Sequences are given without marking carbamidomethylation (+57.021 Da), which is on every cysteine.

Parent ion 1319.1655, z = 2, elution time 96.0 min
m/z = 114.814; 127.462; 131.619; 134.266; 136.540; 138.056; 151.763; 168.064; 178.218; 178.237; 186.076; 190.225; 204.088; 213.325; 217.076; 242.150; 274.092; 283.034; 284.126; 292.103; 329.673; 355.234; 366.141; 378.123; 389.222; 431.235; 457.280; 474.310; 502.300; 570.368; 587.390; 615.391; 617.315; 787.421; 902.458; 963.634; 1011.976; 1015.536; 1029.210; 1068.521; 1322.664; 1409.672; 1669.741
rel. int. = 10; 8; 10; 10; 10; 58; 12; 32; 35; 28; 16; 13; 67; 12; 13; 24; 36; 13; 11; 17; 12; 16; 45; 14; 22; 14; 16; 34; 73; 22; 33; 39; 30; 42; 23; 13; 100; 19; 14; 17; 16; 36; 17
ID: LFLGALPGEATSASFCLDGLWAQGR, 90%
Calculated mass: 2636.3057 Da; Matched intensity: 48%; Cleavages seen: 8 of 24; Measured neutral mass: 2636.316 Da; Order taken from the database: L1-A5, P7-A13, S14-C16, G19-L20, A22-R25
Assigned peaks: y19^2 (1011.976), b5 (502.300), y7 (787.421), b6 (615.391), y12 (1409.672), a5 (474.310), a6 (587.390), y5 (617.315), int. LGA (242.150), y8 (902.458), int. FLGA (389.222), y9 (1015.536), y20^2 (1068.521), int. LGAL (355.234), y4 (431.235), int. PGE (284.126)

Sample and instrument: The proteins had been digested by trypsin. Instrument = Orbitrap Fusion Lumos; fragmentation = HCD.